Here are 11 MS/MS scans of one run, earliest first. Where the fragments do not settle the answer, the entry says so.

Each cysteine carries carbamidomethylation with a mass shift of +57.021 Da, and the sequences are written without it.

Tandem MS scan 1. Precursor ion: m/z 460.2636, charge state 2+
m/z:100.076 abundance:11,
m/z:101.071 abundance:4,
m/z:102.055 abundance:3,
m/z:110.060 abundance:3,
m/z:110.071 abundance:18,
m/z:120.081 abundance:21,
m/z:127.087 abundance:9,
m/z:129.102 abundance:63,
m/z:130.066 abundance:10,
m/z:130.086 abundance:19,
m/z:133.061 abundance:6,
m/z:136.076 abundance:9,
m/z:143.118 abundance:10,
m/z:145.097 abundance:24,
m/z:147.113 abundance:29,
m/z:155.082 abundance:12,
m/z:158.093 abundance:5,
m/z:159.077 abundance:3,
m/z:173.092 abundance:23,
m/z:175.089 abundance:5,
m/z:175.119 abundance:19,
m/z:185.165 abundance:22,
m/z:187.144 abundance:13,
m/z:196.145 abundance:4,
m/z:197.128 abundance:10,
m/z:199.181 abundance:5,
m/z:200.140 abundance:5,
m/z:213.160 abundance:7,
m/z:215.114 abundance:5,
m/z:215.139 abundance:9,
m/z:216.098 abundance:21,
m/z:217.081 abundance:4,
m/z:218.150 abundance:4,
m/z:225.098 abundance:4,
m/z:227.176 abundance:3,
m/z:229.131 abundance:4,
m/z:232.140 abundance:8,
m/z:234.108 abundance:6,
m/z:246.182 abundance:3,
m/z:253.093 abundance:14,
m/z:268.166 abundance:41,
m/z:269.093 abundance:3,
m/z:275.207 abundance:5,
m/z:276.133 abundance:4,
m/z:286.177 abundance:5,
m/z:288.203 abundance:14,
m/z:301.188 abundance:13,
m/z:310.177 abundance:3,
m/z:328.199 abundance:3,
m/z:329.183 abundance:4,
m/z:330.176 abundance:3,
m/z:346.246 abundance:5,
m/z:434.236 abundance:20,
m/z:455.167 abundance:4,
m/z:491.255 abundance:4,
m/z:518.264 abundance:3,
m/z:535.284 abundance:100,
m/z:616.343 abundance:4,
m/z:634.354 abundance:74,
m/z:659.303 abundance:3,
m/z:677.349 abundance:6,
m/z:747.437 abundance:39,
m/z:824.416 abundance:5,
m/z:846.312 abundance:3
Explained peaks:
a2: 145.097
b2-H2O: 155.082
y1-NH3: 158.093
b2: 173.092
y1: 175.119
internal LV-CO: 185.165
internal TL-CO: 187.144
internal TL-H2O: 197.128
internal LV: 213.160
internal TL: 215.139
y2-NH3: 229.131
b3-H2O: 268.166
b3: 286.177
y3-NH3: 330.176
y4: 434.236
y5: 535.284
y6-H2O: 616.343
y6: 634.354
y7: 747.437
Match: ATLVTSTAR (0.99)
Calculated mass: 918.5134 Da
Share of listed intensity explained: 52%
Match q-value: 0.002
Protein match: DUF1907 domain-containing protein (101745847, A0A8R2QUA0)
Taxon: Bombyx mori
Measured neutral mass: 918.513 Da
Cleavage: one end was not made by the enzyme

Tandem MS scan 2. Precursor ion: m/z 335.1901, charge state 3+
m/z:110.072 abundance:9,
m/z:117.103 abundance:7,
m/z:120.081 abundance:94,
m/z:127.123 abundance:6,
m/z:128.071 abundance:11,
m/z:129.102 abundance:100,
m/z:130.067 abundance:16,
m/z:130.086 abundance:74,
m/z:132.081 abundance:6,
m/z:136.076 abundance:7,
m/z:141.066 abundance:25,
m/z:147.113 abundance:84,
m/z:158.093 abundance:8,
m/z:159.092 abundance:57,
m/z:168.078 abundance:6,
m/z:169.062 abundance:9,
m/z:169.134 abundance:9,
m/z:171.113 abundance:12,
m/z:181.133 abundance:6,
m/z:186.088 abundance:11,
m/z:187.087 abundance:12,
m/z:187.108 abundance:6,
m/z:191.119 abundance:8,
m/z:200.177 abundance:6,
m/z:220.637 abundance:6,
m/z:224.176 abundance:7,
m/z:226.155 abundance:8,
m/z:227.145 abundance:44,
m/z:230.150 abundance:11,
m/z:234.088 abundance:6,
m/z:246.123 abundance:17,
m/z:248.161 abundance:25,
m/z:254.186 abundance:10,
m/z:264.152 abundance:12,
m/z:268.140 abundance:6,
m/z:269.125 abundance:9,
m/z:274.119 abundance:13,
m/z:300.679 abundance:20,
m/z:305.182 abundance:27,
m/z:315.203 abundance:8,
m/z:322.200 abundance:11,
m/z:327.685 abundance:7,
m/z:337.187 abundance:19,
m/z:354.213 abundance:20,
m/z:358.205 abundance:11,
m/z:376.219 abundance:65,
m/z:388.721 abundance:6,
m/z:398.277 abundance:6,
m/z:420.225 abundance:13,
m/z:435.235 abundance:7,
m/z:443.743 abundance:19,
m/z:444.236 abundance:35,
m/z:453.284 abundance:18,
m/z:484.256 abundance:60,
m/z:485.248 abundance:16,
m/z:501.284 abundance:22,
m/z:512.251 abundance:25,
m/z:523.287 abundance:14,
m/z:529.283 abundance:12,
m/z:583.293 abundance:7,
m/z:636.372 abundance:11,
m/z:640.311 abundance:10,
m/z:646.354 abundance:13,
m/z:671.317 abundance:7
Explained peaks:
y1-H2O: 129.102
y1-NH3: 130.086
y1: 147.113
y2-H2O: 230.150
y2: 248.161
y3: 305.182
y4-H2O: 358.205
y4: 376.219
y8++: 388.721
y9-H2O++: 443.743
y9-NH3++: 444.236
a5: 501.284
b5-NH3: 512.251
b5: 529.283
Match: VQGMLVAGTK (0.75) or something else (0.25)
Measured neutral mass: 1002.548 Da

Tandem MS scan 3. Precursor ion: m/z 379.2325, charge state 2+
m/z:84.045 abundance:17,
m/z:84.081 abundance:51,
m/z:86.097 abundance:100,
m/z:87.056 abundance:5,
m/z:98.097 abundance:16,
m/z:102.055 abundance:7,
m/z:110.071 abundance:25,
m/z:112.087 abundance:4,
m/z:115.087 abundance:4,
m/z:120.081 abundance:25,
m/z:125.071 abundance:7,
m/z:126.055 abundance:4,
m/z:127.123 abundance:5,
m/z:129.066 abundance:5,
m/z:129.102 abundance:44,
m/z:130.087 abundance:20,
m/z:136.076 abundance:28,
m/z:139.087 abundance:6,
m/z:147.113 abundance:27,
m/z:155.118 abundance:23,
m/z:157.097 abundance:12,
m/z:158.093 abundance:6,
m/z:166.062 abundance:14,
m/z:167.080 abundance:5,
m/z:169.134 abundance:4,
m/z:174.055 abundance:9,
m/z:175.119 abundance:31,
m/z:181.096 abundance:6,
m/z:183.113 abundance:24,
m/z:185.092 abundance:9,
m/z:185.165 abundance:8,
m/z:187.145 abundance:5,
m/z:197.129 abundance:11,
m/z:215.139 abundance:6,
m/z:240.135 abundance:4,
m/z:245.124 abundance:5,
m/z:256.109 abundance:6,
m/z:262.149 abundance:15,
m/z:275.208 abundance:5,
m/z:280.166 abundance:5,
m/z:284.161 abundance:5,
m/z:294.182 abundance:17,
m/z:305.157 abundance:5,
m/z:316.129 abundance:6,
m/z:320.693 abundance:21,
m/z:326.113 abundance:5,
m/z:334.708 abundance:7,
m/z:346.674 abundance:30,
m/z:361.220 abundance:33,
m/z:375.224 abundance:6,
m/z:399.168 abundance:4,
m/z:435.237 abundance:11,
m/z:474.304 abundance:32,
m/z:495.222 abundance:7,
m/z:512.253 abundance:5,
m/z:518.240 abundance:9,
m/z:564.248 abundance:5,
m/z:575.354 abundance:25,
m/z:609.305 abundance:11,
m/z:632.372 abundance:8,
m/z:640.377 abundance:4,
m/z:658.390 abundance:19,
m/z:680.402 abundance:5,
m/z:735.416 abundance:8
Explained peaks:
immonium L/I: 86.097
a1: 98.097
immonium R-NH3: 112.087
a2: 155.118
y1-NH3: 158.093
y1: 175.119
b2: 183.113
y2-NH3: 245.124
y2: 262.149
b3: 284.161
y3: 361.220
y4: 474.304
y5: 575.354
y6: 632.372
Match: [+26.0157]-VGTIVSR (0.65) or something else (0.35)
Measured neutral mass: 756.450 Da

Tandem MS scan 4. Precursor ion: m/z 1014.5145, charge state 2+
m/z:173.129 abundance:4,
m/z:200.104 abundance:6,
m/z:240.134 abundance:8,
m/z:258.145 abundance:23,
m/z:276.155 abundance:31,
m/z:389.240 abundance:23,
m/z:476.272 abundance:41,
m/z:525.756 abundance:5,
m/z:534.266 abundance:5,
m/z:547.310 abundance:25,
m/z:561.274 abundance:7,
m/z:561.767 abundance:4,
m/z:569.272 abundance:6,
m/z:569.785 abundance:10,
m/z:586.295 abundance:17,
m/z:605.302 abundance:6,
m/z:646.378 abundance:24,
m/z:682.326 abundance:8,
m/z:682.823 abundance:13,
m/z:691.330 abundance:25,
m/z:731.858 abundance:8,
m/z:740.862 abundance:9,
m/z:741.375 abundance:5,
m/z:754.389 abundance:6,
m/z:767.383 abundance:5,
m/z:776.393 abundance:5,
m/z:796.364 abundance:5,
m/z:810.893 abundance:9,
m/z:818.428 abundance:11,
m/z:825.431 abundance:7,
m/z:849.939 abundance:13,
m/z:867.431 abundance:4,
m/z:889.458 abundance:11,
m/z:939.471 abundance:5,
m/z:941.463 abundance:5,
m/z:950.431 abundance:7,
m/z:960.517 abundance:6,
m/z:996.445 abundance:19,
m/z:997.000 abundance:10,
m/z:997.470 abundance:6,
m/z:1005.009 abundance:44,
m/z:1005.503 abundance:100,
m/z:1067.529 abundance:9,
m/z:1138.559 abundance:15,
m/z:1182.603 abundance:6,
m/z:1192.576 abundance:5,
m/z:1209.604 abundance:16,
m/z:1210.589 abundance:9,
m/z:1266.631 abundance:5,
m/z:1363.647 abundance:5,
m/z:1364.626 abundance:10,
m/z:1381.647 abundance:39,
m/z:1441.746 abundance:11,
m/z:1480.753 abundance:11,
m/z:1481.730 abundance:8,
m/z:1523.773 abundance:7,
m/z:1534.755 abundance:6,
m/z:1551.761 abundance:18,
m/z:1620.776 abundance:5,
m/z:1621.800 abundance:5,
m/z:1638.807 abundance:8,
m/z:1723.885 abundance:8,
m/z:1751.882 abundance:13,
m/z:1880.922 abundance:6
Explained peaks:
b2: 200.104
internal PAA: 240.134
y2-H2O: 258.145
y2: 276.155
y3: 389.240
y4: 476.272
b10-NH3++: 525.756
b10++: 534.266
y5: 547.310
b11-NH3++: 561.274
b5-NH3: 569.272
b11++: 569.785
b5: 586.295
b12++: 605.302
y6: 646.378
b14-H2O++: 682.326
b14-NH3++: 682.823
b14++: 691.330
b15-H2O++: 731.858
b15++: 740.862
b7: 754.389
b16-H2O++: 767.383
b16++: 776.393
b17-H2O++: 810.893
y8: 818.428
b8: 825.431
y17++: 849.939
b18-H2O++: 867.431
y9: 889.458
b9: 939.471
y19-NH3++: 941.463
y10: 960.517
prec-H2O++: 1005.009
prec-NH3++: 1005.503
b10: 1067.529
b11: 1138.559
b12-NH3: 1192.576
b12: 1209.604
b13: 1266.631
b14-H2O: 1363.647
b14-NH3: 1364.626
b14: 1381.647
y15: 1441.746
b16-NH3: 1534.755
b16: 1551.761
b17-H2O: 1620.776
b17: 1638.807
a18: 1723.885
b18: 1751.882
b19: 1880.922
Match: QAETRPAANQAAGDVASLEK picked at isotope +1 (0.99)
Calculated mass: 2026.0079 Da
Share of listed intensity explained: 87%
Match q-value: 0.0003
Measured neutral mass: 2027.014 Da (M+1 peak)

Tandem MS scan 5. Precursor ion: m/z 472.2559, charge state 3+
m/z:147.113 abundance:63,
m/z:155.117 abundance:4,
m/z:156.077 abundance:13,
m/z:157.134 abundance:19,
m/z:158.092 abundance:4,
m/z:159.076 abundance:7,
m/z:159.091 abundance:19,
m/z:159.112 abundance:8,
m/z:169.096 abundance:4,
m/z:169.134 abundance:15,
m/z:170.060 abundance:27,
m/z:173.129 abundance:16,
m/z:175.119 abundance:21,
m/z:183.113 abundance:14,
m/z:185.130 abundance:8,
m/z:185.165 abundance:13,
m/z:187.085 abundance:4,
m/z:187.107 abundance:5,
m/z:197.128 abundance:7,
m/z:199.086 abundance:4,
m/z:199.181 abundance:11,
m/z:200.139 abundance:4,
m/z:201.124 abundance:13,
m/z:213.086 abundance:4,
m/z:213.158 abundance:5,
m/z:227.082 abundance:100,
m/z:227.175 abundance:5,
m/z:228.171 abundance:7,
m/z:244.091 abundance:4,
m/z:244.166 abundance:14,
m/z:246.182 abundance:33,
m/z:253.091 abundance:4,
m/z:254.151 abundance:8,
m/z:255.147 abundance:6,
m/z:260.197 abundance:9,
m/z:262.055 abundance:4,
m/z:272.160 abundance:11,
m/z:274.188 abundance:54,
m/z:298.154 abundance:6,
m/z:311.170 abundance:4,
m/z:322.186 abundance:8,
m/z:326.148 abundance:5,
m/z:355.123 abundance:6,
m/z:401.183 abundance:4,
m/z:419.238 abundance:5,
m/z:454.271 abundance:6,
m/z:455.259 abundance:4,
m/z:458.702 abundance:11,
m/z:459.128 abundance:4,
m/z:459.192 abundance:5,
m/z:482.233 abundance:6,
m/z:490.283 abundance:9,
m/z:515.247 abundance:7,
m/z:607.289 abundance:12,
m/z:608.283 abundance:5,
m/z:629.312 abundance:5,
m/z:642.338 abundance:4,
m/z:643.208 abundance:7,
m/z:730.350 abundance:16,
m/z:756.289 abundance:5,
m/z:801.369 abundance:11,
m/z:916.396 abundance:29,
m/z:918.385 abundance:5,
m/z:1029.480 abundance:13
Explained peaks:
y1-NH3: 158.092
a2: 173.129
y1: 175.119
b2-H2O: 183.113
b2: 201.124
a3: 244.166
b3-H2O: 254.151
b3: 272.160
y2: 274.188
y8++: 458.702
y9++: 515.247
y5: 607.289
y7: 801.369
y8: 916.396
y9: 1029.480
Match: LSAILN[+0.9840]GHSMDVR picked at isotope +1 (0.90)
Calculated mass: 1412.7082 Da
Share of listed intensity explained: 31%
Protein match: Phospholipase A-2-activating protein (A0A8R1WKP8)
Taxon: Bombyx mori
Measured neutral mass: 1413.746 Da (M+1 peak)

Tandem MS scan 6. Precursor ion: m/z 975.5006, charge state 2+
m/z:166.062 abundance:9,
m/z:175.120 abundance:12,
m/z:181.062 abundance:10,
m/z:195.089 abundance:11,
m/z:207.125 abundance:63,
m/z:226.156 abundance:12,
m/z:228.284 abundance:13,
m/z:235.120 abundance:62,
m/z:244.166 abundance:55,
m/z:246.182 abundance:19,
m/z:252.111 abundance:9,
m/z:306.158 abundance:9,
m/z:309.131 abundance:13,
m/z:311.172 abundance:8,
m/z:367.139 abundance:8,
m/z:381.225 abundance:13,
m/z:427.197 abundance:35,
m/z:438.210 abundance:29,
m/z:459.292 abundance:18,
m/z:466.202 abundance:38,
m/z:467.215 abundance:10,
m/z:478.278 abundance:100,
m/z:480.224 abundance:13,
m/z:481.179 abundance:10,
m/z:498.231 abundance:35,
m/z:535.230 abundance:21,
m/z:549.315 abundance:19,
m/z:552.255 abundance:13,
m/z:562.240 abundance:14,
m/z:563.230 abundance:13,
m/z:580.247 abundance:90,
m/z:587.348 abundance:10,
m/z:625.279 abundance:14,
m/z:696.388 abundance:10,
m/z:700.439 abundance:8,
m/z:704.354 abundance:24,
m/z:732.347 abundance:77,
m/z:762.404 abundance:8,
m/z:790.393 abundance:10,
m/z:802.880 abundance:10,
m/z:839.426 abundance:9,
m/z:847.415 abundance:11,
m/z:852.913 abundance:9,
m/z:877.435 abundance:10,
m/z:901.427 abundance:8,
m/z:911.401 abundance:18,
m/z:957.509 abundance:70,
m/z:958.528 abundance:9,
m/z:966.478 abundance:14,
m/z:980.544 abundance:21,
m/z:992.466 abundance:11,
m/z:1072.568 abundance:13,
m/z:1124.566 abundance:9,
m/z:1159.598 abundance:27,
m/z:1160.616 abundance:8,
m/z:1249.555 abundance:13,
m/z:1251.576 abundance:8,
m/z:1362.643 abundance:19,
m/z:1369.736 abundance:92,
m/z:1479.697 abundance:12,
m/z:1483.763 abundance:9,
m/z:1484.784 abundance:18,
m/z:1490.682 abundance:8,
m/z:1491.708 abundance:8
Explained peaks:
y2: 246.182
internal GHN: 309.131
internal GDGH: 367.139
a5: 438.210
y4: 459.292
b5: 466.202
a6: 552.255
b6-H2O: 562.240
b6-NH3: 563.230
b6: 580.247
y5: 587.348
b12++: 625.279
y6: 700.439
b8: 790.393
b15++: 802.880
y15++: 839.426
prec-NH3++: 966.478
y9: 1072.568
y10: 1159.598
b12: 1249.555
b13: 1362.643
y12: 1369.736
y13: 1483.763
b14: 1490.682
Match: VGDGHNPLSDEQLQNVVK picked at isotope +1 (0.90)
Calculated mass: 1947.9650 Da
Share of listed intensity explained: 37%
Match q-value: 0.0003
Protein match: Phospholipase A-2-activating protein (A0A8R1WKP8)
Taxon: Bombyx mori
Measured neutral mass: 1948.987 Da (M+1 peak)

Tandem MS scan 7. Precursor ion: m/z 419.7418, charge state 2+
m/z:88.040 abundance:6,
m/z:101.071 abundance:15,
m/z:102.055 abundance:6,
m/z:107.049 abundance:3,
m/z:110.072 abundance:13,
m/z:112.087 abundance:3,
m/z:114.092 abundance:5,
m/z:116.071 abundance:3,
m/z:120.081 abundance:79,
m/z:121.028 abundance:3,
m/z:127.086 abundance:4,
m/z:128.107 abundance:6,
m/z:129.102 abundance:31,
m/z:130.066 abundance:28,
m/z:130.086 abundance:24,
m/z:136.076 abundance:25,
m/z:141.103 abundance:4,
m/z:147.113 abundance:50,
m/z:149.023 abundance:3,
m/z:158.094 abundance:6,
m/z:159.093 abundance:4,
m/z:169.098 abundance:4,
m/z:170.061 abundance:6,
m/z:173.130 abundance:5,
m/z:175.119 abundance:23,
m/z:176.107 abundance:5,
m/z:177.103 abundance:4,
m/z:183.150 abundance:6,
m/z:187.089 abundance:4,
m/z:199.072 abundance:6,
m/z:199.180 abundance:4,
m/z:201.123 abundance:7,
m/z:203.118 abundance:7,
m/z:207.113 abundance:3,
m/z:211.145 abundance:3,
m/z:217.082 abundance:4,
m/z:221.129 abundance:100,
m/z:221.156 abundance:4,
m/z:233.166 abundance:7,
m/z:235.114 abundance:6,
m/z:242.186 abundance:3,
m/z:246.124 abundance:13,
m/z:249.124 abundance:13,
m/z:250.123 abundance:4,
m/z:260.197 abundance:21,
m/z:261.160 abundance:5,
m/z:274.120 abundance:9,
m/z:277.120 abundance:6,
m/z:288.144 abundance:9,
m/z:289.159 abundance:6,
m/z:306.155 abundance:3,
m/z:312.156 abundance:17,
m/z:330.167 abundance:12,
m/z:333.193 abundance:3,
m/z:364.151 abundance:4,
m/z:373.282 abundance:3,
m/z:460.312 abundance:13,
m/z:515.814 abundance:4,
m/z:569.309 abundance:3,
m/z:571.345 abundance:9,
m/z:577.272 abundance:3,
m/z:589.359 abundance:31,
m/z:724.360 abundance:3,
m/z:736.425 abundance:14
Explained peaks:
immonium E: 102.055
immonium F: 120.081
y1-H2O: 129.102
y1-NH3: 130.086
y1: 147.113
internal SL-CO: 173.130
internal ES-H2O: 199.072
internal SL: 201.123
internal ES: 217.082
a2: 221.129
y2-H2O: 242.186
b2: 249.124
y2: 260.197
internal FE: 277.120
internal ESL-H2O: 312.156
internal ESL: 330.167
internal FES: 364.151
y3: 373.282
y4: 460.312
y5-H2O: 571.345
y5: 589.359
y6: 736.425
Match: TFESLLK picked at isotope +1 (0.99)
Calculated mass: 836.4644 Da
Share of listed intensity explained: 62%
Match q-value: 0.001
Protein match: Renin receptor (101742360, A0A8R2DM78)
Taxon: Bombyx mori
Measured neutral mass: 837.469 Da (M+1 peak)

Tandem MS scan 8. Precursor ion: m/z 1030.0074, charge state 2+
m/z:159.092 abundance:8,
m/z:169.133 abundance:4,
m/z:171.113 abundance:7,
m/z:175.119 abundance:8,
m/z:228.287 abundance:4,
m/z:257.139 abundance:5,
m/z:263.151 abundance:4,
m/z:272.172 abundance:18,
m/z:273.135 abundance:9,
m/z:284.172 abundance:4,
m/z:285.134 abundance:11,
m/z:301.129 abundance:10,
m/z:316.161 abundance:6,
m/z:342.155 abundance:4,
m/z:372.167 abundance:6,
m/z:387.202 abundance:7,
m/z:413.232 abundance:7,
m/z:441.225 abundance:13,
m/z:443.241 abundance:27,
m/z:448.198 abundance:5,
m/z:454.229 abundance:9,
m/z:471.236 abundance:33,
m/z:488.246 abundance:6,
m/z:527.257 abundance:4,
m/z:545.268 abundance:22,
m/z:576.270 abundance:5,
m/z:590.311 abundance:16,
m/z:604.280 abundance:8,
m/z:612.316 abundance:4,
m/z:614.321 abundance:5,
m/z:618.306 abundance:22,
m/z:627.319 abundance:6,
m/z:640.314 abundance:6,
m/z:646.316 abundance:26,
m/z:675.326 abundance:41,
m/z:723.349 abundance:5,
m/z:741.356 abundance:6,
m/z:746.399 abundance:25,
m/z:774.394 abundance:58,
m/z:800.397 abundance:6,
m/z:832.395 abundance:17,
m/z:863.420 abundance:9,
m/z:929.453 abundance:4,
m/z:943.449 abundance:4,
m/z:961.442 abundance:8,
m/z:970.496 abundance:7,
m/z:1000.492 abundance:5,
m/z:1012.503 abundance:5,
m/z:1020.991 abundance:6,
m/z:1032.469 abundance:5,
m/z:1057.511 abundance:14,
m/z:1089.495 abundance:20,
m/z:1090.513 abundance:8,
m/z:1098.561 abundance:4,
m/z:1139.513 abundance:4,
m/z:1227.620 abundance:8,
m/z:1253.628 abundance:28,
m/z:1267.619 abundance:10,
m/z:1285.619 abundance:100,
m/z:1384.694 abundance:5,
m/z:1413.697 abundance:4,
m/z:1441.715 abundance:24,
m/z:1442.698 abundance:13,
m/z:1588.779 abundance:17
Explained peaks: no ion series assigned
Match: no peptide assigned
Measured neutral mass: 2058.000 Da

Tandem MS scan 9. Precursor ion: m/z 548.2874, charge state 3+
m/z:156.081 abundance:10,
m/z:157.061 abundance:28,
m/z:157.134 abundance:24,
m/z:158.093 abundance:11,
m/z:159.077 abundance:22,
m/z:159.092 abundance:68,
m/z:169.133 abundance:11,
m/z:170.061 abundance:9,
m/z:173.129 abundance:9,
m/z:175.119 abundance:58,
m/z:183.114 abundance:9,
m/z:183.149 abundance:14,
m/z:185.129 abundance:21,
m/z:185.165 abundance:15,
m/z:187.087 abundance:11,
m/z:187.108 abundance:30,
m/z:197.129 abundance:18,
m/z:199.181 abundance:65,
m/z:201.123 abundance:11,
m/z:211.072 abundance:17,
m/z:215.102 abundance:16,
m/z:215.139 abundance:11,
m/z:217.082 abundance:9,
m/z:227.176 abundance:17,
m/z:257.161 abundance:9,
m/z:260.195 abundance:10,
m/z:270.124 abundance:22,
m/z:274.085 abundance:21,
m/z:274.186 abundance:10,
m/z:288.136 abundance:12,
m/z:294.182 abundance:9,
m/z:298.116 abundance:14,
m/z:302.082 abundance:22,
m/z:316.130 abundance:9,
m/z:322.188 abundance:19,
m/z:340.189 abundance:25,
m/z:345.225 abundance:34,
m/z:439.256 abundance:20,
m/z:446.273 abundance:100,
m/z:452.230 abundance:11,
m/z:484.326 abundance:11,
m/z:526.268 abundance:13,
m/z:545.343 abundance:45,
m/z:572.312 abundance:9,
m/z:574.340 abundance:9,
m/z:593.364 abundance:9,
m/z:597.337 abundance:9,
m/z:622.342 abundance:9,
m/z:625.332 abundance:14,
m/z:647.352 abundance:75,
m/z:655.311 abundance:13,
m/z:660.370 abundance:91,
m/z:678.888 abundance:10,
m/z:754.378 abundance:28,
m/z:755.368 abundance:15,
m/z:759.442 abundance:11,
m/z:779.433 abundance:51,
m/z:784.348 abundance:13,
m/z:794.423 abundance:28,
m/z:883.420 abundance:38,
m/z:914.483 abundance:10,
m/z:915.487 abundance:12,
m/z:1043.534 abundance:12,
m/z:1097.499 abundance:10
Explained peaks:
y1-NH3: 158.093
immonium W: 159.092
a2: 169.133
internal VT-CO: 173.129
y1: 175.119
internal VT-H2O: 183.114
internal VD-CO: 187.108
b2: 197.129
internal VT: 201.123
internal VD: 215.102
y2-NH3: 257.161
y2: 274.186
internal EW-CO: 288.136
internal EW: 316.130
internal PIE: 340.189
y3: 345.225
b4: 439.256
y4: 446.273
internal PIEW: 526.268
y5: 545.343
a5: 597.337
b5: 625.332
internal PIEWE: 655.311
y6: 660.370
b6: 754.378
y7: 759.442
internal PIEWEE: 784.348
b7: 883.420
Match: VPIEWEEVDVTAVR picked at isotope +1 (0.99)
Calculated mass: 1640.8410 Da
Share of listed intensity explained: 52%
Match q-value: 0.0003
Measured neutral mass: 1641.840 Da (M+1 peak)

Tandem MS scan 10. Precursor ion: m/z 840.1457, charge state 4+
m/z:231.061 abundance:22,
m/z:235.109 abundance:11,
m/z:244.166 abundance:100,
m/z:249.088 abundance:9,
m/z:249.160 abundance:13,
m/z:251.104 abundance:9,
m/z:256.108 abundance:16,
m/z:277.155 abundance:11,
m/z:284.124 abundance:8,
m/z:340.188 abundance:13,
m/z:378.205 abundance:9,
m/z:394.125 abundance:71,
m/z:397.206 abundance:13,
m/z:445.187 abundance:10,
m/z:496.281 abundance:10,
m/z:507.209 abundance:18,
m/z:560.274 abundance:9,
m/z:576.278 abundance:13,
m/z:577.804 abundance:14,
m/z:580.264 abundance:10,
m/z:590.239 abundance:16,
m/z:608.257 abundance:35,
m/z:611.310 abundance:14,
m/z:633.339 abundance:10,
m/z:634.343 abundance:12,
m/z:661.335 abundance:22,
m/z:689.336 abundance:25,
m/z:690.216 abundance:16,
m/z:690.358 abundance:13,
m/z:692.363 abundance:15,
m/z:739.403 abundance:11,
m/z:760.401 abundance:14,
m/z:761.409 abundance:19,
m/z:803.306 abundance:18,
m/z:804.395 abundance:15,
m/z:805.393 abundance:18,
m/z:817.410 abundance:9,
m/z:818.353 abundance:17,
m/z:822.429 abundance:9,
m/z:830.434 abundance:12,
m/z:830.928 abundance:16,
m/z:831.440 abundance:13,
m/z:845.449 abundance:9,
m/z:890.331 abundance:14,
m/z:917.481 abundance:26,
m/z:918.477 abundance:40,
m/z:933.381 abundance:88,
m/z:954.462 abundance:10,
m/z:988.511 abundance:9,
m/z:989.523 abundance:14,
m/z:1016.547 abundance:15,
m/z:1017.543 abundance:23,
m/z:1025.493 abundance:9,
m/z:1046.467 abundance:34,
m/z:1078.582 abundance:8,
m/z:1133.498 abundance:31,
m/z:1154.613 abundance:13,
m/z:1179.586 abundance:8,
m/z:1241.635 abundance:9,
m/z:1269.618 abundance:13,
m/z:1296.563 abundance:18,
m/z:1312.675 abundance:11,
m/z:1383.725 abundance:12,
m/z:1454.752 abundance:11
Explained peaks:
b2: 231.061
y2: 244.166
internal PEG: 284.124
internal PEL: 340.188
internal YLT: 378.205
b3: 394.125
internal PEGL: 397.206
internal PEGLV: 496.281
b4: 507.209
y5: 560.274
a5: 580.264
b5: 608.257
y7: 818.353
y8: 933.381
y9: 1046.467
y10: 1133.498
y11: 1296.563
Match: DDYLTPEGLVDKPELYAAAYSLN[+0.9840]EENSDPK (0.90)
Calculated mass: 3356.5460 Da
Share of listed intensity explained: 43%
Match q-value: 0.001
Measured neutral mass: 3356.554 Da

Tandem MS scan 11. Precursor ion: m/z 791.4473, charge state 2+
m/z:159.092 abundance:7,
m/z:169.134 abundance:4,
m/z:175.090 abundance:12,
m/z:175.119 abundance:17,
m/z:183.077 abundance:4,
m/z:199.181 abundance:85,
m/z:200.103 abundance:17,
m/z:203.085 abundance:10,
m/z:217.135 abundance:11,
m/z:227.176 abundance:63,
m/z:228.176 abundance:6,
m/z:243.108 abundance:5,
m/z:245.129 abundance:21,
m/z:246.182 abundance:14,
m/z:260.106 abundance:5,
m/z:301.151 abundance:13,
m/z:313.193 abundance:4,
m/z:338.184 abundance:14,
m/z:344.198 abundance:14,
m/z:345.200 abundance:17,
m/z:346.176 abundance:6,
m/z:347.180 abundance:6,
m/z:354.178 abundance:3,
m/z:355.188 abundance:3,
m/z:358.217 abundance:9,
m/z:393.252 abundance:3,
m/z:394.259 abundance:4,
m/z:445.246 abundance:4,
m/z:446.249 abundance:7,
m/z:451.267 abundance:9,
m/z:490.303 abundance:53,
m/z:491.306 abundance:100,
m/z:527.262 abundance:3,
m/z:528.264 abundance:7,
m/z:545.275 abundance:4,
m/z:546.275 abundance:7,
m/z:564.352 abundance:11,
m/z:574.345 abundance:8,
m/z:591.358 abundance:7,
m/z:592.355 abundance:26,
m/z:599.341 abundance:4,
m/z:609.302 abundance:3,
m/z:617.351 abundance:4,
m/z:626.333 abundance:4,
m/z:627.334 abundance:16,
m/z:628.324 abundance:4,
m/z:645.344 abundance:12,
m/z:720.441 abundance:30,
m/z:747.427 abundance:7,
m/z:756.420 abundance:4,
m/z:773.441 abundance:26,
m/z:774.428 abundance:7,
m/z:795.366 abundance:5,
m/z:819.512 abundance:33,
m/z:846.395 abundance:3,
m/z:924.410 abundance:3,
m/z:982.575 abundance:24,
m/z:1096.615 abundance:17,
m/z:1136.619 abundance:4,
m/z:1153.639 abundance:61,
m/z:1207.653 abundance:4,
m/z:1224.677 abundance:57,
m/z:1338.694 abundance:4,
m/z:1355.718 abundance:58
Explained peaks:
internal MA-CO: 175.090
y1: 175.119
a2: 199.181
internal MA: 203.085
b2: 227.176
internal AGN: 243.108
internal MAG: 260.106
y2: 338.184
b3: 358.217
y3: 451.267
y4: 564.352
y5: 720.441
y6: 819.512
y7: 982.575
y8: 1096.615
y9-NH3: 1136.619
y9: 1153.639
y10-NH3: 1207.653
y10: 1224.677
y11-NH3: 1338.694
y11: 1355.718
Match: LIMAGNYVK[+27.9949]IIYR (0.45) or LIMAGNYVK[+27.9949]LIYR (0.45)
I/L variants: identical fragment masses.
Measured neutral mass: 1580.880 Da

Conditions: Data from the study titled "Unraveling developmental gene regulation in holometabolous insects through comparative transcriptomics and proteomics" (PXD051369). Sample: Bombyx mori. Recorded for this sample: material: whole animal; time: egg, freshly laid (white); stage: egg. Proteins were proteolysed with trypsin. The spectra come from Orbitrap Exploris 480, and fragmentation was by HCD.